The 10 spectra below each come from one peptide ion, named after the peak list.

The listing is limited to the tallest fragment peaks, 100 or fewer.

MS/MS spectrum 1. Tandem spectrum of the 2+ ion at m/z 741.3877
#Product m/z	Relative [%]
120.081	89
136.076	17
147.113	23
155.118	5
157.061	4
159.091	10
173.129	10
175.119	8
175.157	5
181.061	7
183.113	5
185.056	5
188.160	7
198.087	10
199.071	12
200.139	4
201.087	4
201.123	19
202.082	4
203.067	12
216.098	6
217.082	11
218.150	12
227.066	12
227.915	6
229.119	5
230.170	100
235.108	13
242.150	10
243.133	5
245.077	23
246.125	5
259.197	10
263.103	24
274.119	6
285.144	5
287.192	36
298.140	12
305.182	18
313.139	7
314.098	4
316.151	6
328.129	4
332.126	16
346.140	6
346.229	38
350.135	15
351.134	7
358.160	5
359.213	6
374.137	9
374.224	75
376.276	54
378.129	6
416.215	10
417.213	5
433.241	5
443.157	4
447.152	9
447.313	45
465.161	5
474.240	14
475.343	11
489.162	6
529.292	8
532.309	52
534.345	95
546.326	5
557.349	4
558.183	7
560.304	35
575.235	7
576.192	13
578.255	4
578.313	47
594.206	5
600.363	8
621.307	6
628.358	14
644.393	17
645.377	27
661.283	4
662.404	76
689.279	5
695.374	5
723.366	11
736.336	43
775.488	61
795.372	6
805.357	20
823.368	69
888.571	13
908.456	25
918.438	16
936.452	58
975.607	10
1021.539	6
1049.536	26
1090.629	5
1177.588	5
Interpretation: EDFDSLLQSAK(+229.16)
Chance of being right: 99%
PTMs: a TMT 6/10/11-plex tag on K11 | Precursor error: -0.3 ppm | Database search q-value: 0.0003
Annotated peaks: 376.276 y1 +K(+229.16), 447.313 y2 +A, 534.345 y3 +S, 662.404 y4 +Q, 775.488 y5 +L, 888.571 y6 +L, 975.607 y7 +S, 1090.629 y8 +D, 245.077 b2 +ED, 594.206 b5 +FDS, 644.393 y4-H2O, 645.377 y4-NH3, 227.066 b2-H2O, 374.137 b3-H2O, 489.162 b4-H2O, 576.192 b5-H2O, 689.279 b6-H2O, 217.082 a2, 298.140 internal DSL-H2O, 316.151 internal DSL, 332.126 internal FDS-H2O, 350.135 internal FDS, 378.129 internal DFD, 465.161 internal DFDS, 120.081 imm. F, 230.170 tag ion

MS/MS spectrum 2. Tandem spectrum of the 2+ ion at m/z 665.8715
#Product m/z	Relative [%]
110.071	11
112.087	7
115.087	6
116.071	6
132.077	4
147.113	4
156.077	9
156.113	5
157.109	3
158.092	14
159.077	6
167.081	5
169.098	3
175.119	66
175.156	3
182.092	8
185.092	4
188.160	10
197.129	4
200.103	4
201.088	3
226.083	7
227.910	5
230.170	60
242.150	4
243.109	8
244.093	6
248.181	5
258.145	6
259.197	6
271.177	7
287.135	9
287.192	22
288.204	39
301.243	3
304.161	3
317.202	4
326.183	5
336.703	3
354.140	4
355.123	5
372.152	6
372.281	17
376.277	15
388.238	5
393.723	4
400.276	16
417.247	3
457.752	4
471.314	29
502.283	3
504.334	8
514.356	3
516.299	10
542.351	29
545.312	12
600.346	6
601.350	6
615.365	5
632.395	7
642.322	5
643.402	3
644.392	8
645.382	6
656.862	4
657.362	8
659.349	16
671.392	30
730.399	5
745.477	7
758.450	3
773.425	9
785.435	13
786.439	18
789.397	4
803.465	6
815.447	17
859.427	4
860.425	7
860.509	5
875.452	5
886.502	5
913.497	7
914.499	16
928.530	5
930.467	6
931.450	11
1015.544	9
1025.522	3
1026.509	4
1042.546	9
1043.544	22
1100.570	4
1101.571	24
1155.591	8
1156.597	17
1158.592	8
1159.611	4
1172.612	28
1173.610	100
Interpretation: (+229.16)-GLAAENQELR isolated at M+1
Chance of being right: 99%
PTMs: a TMT 6/10/11-plex tag on the N-terminus | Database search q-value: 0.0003
Annotated peaks: 175.119 y1 +R, 288.204 y2 +L, 417.247 y3 +E, 545.312 y4 +Q, 659.349 y5 +N, 859.427 y7 +AE, 930.467 y8 +A, 1043.544 y9 +L, 287.192 b1 +(+229.16)-G, 400.276 b2 +L, 471.314 b3 +A, 542.351 b4 +A, 671.392 b5 +E, 785.435 b6 +N, 913.497 b7 +Q, 1042.546 b8 +E, 157.109 y1-H2O, 158.092 y1-NH3, 271.177 y2-NH3, 642.322 y5-NH3, 1025.522 b8-NH3, 259.197 a1, 372.281 a2, 514.356 a4, 643.402 a5, 656.862 parent-NH3 2+, 354.140 internal ENQ-H2O, 372.152 internal ENQ, 112.087 imm. R-NH3, 230.170 tag ion, 657.362 parent-NH3 2+ iso1, 786.439 b6 iso1, 860.425 y7 iso1, 914.499 b7 iso1

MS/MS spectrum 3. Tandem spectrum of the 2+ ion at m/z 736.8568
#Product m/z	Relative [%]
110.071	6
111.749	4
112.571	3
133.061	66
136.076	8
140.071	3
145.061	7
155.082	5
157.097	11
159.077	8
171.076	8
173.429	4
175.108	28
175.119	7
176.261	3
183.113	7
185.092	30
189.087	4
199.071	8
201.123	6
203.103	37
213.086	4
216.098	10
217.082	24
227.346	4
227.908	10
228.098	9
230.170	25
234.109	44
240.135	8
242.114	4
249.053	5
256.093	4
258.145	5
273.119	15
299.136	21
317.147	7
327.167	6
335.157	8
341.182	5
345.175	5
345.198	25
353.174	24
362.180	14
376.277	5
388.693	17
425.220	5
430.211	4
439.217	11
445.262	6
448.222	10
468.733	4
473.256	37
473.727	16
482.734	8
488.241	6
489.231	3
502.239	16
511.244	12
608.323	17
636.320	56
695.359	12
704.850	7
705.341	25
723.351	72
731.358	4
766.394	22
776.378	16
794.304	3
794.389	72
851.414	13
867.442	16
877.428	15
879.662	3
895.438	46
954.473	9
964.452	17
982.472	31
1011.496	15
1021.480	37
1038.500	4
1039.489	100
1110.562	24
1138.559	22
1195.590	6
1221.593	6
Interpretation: (+229.16)-DQYSATSGVTTN
Chance of being right: 99%
PTMs: a TMT 6/10/11-plex tag on the N-terminus | Precursor error: -0.2 ppm | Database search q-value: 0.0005
Annotated peaks: 133.061 y1 +N, 234.109 y2 +T, 335.157 y3 +T, 345.198 b1 +(+229.16)-D, 473.256 b2 +Q, 636.320 b3 +Y, 723.351 b4 +S, 794.389 b5 +A, 895.438 b6 +T, 982.472 b7 +S, 1039.489 b8 +G, 1138.559 b9 +V, 216.098 y2-H2O, 217.082 y2-NH3, 317.147 y3-H2O, 705.341 b4-H2O, 776.378 b5-H2O, 877.428 b6-H2O, 964.452 b7-H2O, 1021.480 b8-H2O, 1221.593 b10-H2O, 445.262 a2, 608.323 a3, 695.359 a4, 766.394 a5, 867.442 a6, 954.473 a7, 1011.496 a8, 1110.562 a9, 145.061 internal SG, 157.097 internal GV, 159.077 internal SA, 171.076 internal TS-H2O, 175.108 internal TT-CO, 183.113 internal VT-H2O, 185.092 internal TT-H2O, 189.087 internal TS, 201.123 internal VT, 203.103 internal TT, 240.135 internal GVT-H2O, 258.145 internal GVT, 345.175 internal TSGV, 136.076 imm. Y, 230.170 tag ion

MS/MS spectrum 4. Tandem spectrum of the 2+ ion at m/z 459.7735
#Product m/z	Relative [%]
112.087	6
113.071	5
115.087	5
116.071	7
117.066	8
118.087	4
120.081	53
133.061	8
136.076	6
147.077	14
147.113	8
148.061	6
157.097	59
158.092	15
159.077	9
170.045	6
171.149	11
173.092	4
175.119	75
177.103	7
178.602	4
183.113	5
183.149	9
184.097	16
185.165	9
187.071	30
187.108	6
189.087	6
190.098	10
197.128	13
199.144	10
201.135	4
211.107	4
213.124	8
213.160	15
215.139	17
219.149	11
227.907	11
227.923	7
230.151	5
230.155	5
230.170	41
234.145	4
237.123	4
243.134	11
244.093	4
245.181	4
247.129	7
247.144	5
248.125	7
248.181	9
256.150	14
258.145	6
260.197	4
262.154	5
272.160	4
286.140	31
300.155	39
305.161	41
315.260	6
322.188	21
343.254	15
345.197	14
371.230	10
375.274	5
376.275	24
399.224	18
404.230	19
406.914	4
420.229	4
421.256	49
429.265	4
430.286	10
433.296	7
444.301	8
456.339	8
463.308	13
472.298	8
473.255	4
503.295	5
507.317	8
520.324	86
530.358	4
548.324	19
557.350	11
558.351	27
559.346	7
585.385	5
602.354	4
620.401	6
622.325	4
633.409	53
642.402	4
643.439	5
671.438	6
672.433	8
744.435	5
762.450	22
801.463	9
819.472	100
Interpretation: VGEIVVFR
Chance of being right: 99%
PTMs: none | Precursor error: -1.1 ppm | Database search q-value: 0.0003
Annotated peaks: 175.119 y1 +R, 322.188 y2 +F, 421.256 y3 +V, 520.324 y4 +V, 633.409 y5 +I, 762.450 y6 +E, 819.472 y7 +G, 157.097 b2 +VG, 286.140 b3 +E, 399.224 b4 +I, 744.435 b7 +VVF, 158.092 y1-NH3, 305.161 y2-NH3, 404.230 y3-NH3, 503.295 y4-NH3, 801.463 y7-H2O, 258.145 a3, 371.230 a4, 159.077 internal GE-CO, 171.149 internal VV-CO, 185.165 internal IV-CO, 187.071 internal GE, 199.144 internal VV, 213.160 internal IV, 215.139 internal EI-CO, 219.149 internal VF-CO, 243.134 internal EI, 247.144 internal VF, 300.155 internal GEI, 112.087 imm. R-NH3, 120.081 imm. F

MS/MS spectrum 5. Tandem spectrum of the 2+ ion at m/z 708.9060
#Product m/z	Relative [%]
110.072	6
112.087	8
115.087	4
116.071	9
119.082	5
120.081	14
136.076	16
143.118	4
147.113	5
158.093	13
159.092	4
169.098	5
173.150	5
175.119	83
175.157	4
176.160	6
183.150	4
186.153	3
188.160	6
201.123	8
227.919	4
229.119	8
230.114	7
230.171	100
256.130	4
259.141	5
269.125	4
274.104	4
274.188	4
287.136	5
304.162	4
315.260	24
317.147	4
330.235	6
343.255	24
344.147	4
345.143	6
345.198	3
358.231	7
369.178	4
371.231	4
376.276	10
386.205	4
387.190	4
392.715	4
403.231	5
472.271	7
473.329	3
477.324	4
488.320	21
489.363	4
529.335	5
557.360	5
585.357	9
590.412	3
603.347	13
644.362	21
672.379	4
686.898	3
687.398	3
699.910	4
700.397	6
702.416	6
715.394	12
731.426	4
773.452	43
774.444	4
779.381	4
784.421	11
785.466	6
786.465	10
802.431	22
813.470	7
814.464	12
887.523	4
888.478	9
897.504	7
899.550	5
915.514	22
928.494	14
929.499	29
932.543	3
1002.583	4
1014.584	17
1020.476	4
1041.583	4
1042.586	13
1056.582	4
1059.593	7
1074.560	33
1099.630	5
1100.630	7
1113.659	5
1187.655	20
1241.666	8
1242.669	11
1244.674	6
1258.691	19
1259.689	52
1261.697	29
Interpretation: (+229.16)-IWDASLVVER
Chance of being right: 99%
PTMs: a TMT 6/10/11-plex tag on the N-terminus | Precursor error: -0.1 ppm | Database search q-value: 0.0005
Annotated peaks: 175.119 y1 +R, 304.162 y2 +E, 403.231 y3 +V, 702.416 y6 +SLV, 773.452 y7 +A, 888.478 y8 +D, 1074.560 y9 +W, 343.255 b1 +(+229.16)-I, 529.335 b2 +W, 644.362 b3 +D, 715.394 b4 +A, 802.431 b5 +S, 915.514 b6 +L, 1014.584 b7 +V, 1113.659 b8 +V, 158.093 y1-NH3, 287.136 y2-NH3, 386.205 y3-NH3, 784.421 b5-H2O, 897.504 b6-H2O, 315.260 a1, 887.523 a6, 700.397 parent-NH3 2+, 274.104 internal DAS, 371.231 internal ASLV, 387.190 internal DASL, 112.087 imm. R-NH3, 159.092 imm. W, 230.171 tag ion

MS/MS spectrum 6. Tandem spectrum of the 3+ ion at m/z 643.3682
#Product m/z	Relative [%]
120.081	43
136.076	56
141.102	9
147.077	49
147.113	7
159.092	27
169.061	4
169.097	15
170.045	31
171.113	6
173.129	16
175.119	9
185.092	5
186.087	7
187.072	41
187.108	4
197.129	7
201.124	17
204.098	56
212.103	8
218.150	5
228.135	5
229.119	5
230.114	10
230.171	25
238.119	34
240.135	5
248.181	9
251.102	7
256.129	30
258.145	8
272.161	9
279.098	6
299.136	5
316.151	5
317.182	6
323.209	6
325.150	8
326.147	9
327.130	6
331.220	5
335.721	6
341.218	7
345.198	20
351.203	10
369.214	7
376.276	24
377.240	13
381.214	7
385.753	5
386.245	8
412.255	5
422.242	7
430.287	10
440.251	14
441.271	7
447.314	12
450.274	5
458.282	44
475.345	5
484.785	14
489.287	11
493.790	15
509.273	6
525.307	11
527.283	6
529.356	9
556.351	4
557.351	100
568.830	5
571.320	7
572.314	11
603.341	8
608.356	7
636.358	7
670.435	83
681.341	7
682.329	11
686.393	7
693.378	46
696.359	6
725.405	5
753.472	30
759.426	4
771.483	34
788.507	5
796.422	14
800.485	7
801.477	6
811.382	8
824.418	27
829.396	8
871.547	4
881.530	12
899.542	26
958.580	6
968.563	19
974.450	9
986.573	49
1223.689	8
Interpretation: (+229.16)-DIVLTQSPASLAVSLGQ
Chance of being right: 99%
PTMs: a TMT 6/10/11-plex tag on the N-terminus | Precursor error: -0.1 ppm | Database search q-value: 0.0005
Annotated peaks: 147.077 y1 +Q, 204.098 y2 +G, 317.182 y3 +L, 345.198 b1 +(+229.16)-D, 458.282 b2 +I, 557.351 b3 +V, 670.435 b4 +L, 771.483 b5 +T, 899.542 b6 +Q, 986.573 b7 +S, 186.087 y2-H2O, 187.072 y2-NH3, 753.472 b5-H2O, 881.530 b6-H2O, 968.563 b7-H2O, 1223.689 b10-H2O, 430.287 a2, 529.356 a3, 871.547 a6, 958.580 a7, 238.119 internal SPA-H2O, 240.135 internal AVS-H2O, 256.129 internal SPA, 258.145 internal AVS, 272.161 internal ASL, 369.214 internal PASL, 440.251 internal PASLA, 230.171 tag ion

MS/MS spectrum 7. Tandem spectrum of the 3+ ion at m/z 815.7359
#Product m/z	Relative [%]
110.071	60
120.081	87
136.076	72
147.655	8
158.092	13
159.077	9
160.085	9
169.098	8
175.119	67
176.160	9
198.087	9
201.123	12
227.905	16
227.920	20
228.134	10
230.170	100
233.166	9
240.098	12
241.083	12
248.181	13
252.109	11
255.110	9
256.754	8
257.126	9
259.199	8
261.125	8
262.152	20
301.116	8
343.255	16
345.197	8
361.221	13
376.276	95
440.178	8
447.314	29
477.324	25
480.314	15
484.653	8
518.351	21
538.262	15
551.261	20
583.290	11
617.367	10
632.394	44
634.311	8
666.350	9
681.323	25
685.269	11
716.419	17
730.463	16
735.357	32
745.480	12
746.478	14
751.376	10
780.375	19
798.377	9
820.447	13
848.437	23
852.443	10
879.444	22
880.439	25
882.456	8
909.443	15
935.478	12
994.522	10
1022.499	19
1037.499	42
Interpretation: (+229.16)-MEGSTISSNGTLGAASNVFESR isolated at M+1
Chance of being right: 98%
PTMs: a TMT 6/10/11-plex tag on the N-terminus | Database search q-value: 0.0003
Annotated peaks: 175.119 y1 +R, 262.152 y2 +S, 538.262 y4 +FE, 751.376 y6 +NV, 909.443 y8 +AS, 1037.499 y10 +GA, 634.311 b4, 735.357 b5 +T, 848.437 b6 +I, 935.478 b7 +S, 1022.499 b8 +S, 158.092 y1-NH3, 261.125 y4-NH3 2+, 820.447 a6, 120.081 imm. F, 230.170 tag ion

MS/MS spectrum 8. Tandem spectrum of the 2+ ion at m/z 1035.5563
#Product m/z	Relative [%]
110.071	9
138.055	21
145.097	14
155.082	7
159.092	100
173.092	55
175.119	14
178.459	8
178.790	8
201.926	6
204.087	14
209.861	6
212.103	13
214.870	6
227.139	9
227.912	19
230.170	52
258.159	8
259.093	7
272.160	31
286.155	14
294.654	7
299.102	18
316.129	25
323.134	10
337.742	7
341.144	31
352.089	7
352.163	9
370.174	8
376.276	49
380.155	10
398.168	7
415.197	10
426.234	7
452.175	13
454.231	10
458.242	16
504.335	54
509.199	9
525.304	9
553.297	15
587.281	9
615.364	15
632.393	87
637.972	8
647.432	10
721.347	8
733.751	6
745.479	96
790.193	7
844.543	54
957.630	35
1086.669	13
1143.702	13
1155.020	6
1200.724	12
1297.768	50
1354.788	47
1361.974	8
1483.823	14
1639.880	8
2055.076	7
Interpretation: TAVWEEGPGGELVIQQK(+229.16)
Chance of being right: 99%
PTMs: a TMT 6/10/11-plex tag on K17 | Precursor error: -0.8 ppm | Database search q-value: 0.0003
Annotated peaks: 376.276 y1 +K(+229.16), 504.335 y2 +Q, 632.393 y3 +Q, 745.479 y4 +I, 844.543 y5 +V, 957.630 y6 +L, 1086.669 y7 +E, 1143.702 y8 +G, 1200.724 y9 +G, 1297.768 y10 +P, 1354.788 y11 +G, 1483.823 y12 +E, 173.092 b2 +TA, 272.160 b3 +V, 458.242 b4 +W, 587.281 b5 +E, 615.364 y3-NH3, 155.082 b2-H2O, 145.097 a2, 212.103 internal GPG, 258.159 internal VW-CO, 259.093 internal EE, 286.155 internal VW, 316.129 internal WE, 341.144 internal EGPG, 415.197 internal VWE, 454.231 internal PGGEL, 553.297 internal PGGELV, 159.092 imm. W, 230.170 tag ion

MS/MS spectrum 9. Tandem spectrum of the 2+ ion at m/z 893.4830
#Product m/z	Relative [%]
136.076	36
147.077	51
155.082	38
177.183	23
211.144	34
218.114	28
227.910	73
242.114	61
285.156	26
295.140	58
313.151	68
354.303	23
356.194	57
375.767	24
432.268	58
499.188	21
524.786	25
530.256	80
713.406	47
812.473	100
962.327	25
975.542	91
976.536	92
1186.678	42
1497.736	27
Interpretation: (+229.16)-TTPPSVYPLAPGSAAQ
Chance of being right: 90%
PTMs: a TMT 6/10/11-plex tag on the N-terminus | Precursor error: +0.2 ppm | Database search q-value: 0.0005
Annotated peaks: 147.077 y1 +Q, 218.114 y2 +A, 530.256 y6, 432.268 b2 +(+229.16)-TT, 713.406 b5 +PPS, 812.473 b6 +V, 975.542 b7 +Y, 155.082 internal PG, 211.144 internal PL, 242.114 internal PGS, 313.151 internal APGS, 136.076 imm. Y, 976.536 b7 iso1

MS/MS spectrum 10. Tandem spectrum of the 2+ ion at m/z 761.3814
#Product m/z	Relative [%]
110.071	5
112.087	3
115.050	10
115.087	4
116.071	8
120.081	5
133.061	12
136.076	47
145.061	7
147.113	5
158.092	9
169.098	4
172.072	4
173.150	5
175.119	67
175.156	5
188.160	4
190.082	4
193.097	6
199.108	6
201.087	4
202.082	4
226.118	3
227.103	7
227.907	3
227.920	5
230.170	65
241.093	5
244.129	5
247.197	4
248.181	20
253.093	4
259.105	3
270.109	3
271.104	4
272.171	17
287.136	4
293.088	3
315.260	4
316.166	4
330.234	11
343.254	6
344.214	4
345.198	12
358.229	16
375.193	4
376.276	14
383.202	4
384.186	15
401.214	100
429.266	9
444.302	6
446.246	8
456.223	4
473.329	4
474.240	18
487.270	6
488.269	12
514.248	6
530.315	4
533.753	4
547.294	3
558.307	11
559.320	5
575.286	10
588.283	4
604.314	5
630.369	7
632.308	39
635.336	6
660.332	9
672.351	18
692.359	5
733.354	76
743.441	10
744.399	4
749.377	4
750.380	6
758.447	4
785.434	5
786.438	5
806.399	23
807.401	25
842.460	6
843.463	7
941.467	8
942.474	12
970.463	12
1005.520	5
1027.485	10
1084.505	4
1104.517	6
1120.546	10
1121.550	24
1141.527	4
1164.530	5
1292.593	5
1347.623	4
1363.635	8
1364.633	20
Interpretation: (+229.16)-QAENIGYDPER isolated at M+1
Chance of being right: 99%
PTMs: a TMT 6/10/11-plex tag on the N-terminus | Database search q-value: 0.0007
Annotated peaks: 175.119 y1 +R, 401.214 y3 +PE, 358.229 b1 +(+229.16)-Q, 429.266 b2 +A, 558.307 b3 +E, 672.351 b4 +N, 785.434 b5 +I, 842.460 b6 +G, 1005.520 b7 +Y, 1120.546 b8 +D, 158.092 y1-NH3, 287.136 y2-NH3, 383.202 y3-H2O, 384.186 y3-NH3, 330.234 a1, 530.315 a3, 112.087 imm. R-NH3, 136.076 imm. Y, 230.170 tag ion, 786.438 b5 iso1, 843.463 b6 iso1, 1121.550 b8 iso1

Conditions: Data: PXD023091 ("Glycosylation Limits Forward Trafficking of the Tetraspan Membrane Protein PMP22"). Origin (species): Homo sapiens. The study asks how N-glycosylation and ER quality control factors limit plasma membrane trafficking of PMP22 and its Charcot-Marie-Tooth disease variants. Myc-tagged wild type, glycosylation-deficient N41Q and unstable L16P PMP22 were expressed in HEK293 cells and co-immunoprecipitated with anti-myc beads; interacting proteins were quantified by TMT 6-plex against mock (untagged) controls. Experimental condition: strain: HEK293; material: cell lysate; treatment: anti-myc co-immunoprecipitation (PMP22 bait); extract: anti-myc immunoprecipitate; method: TMT 6-plex, MudPIT LC-MS/MS. The digestion used trypsin. Fragmentation was carried out by HCD.